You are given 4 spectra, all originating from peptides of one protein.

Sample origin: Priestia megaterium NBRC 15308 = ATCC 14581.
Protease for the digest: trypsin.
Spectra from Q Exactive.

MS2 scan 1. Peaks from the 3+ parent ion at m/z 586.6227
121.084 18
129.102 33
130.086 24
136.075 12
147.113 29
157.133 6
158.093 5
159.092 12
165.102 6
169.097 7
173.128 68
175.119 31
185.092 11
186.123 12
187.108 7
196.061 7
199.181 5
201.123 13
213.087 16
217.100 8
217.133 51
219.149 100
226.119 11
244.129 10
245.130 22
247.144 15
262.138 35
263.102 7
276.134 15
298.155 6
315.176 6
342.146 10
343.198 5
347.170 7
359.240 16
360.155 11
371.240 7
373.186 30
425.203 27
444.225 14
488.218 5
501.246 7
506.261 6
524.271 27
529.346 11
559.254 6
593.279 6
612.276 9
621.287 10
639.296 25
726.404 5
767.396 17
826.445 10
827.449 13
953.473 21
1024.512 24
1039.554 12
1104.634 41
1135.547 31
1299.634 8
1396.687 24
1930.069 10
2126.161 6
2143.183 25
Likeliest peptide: VFDPFQAWKDVYDK [0.99]
Interpreted peaks:
- 147.113: y1
- 262.138: y2
- 425.203: y3
- 524.271: y4
- 639.296: y5
- 767.396: y6
- 953.473: y7
- 1024.512: y8
- 1299.634: y10
- 1396.687: y11
- 247.144: b2
- 129.102: y1-18
- 130.086: y1-17
- 244.129: y2-18
- 506.261: y4-18
- 621.287: y5-18
- 1135.547: y9-17
- 219.149: a2
- 185.092: internal DP-28
- 213.087: internal DP
- 217.133: internal PF-28
- 245.130: internal PF
- 263.102: internal FD
- 276.134: internal FQ
- 343.198: internal KDV
- 347.170: internal FQA
- 360.155: internal FDP
- 373.186: internal PFQ
- 444.225: internal PFQA
- 501.246: internal AWKD
- 136.075: imm Y
- 159.092: imm W
Another precursor seems to contribute: SLNVALRQELDLFTCLRPVR, 4+, precursor 586.58. Ions: y1 175.119, b2 201.123, y3 371.240, y9 1104.634, y16 1930.069, y18 2143.183

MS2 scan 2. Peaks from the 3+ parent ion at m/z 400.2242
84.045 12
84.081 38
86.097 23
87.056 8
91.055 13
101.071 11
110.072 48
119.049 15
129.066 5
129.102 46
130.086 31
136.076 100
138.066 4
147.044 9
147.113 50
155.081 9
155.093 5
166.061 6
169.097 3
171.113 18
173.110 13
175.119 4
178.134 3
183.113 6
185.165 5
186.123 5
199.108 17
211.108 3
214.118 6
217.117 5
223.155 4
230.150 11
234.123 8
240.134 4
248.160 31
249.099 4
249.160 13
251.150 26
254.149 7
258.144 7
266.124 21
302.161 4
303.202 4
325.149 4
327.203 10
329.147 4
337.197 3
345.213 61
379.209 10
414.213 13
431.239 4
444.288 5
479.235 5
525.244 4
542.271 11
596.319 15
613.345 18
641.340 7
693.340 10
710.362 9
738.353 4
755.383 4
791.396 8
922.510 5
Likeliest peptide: YLHQVNVPTK [0.99]
Interpreted peaks:
- 147.113: y1
- 248.160: y2
- 345.213: y3
- 173.110: y3^2+
- 922.510: y8
- 414.213: b3
- 542.271: b4
- 641.340: b5
- 755.383: b6
- 129.102: y1-18
- 130.086: y1-17
- 230.150: y2-18
- 327.203: y3-18
- 525.244: b4-17
- 738.353: b6-17
- 249.160: a2
- 613.345: a5
- 171.113: internal PT-28
- 186.123: internal VN-28
- 199.108: internal PT
- 214.118: internal VN
- 223.155: internal LH-28
- 251.150: internal LH
- 266.124: internal HQ
- 379.209: internal LHQ
- 479.235: internal HQVN
- 84.045: imm Q-17
- 84.081: imm K-17
- 86.097: imm L/I
- 87.056: imm N
- 101.071: imm Q
- 110.072: imm H
- 136.076: imm Y

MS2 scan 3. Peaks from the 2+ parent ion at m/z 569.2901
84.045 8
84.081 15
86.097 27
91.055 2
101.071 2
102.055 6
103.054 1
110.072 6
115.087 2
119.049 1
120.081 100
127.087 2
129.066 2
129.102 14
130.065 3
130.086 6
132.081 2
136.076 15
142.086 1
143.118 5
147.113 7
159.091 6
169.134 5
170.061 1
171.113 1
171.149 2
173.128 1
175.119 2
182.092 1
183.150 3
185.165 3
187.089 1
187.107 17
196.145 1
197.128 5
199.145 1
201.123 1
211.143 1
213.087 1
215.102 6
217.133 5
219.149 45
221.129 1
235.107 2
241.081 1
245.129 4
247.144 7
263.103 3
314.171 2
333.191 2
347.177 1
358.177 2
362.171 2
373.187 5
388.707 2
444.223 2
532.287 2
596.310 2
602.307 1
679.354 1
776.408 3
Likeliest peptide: VFDPFQAWK [0.99]
Interpreted peaks:
- 147.113: y1
- 333.191: y2
- 532.287: y4
- 679.354: y5
- 776.408: y6
- 388.707: y6^2+
- 247.144: b2
- 362.171: b3
- 129.102: y1-18
- 130.086: y1-17
- 219.149: a2
- 213.087: internal DP
- 217.133: internal PF-28
- 235.107: internal FD-28
- 245.129: internal PF
- 263.103: internal FD
- 373.187: internal PFQ
- 444.223: internal PFQA
- 84.045: imm Q-17
- 84.081: imm K-17
- 101.071: imm Q
- 120.081: imm F
- 159.091: imm W

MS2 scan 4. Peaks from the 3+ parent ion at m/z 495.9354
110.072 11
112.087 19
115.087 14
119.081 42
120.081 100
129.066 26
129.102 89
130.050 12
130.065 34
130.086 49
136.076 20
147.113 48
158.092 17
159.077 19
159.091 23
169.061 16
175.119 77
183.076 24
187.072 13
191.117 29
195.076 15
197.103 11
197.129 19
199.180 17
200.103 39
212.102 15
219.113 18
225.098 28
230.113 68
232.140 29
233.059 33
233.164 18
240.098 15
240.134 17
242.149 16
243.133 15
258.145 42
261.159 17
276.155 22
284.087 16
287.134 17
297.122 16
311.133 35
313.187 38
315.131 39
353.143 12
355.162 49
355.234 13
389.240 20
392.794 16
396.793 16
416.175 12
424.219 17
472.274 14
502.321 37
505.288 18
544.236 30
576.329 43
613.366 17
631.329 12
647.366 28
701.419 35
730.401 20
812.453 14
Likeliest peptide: TQGEQLQAQLLEK [0.99]
Interpreted peaks:
- 147.113: y1
- 276.155: y2
- 389.240: y3
- 502.321: y4
- 701.419: y6
- 230.113: b2
- 287.134: b3
- 416.175: b4
- 544.236: b5
- 129.102: y1-18
- 130.086: y1-17
- 258.145: y2-18
- 812.453: y7-17
- 212.102: b2-18
- 313.187: internal LQA
- 315.131: internal QGE
- 355.234: internal QLL

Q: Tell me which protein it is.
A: Polyhydroxyalkanoic acid synthase, PhaR subunit (phaR, A0A0B6AHX9).

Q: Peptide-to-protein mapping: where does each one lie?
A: VFDPFQAWK (6-14), VFDPFQAWKDVYDK (6-19), YLHQVNVPTK (62-71), TQGEQLQAQLLEK (157-169).

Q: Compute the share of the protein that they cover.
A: Together they cover 37 out of 199 residues (19%).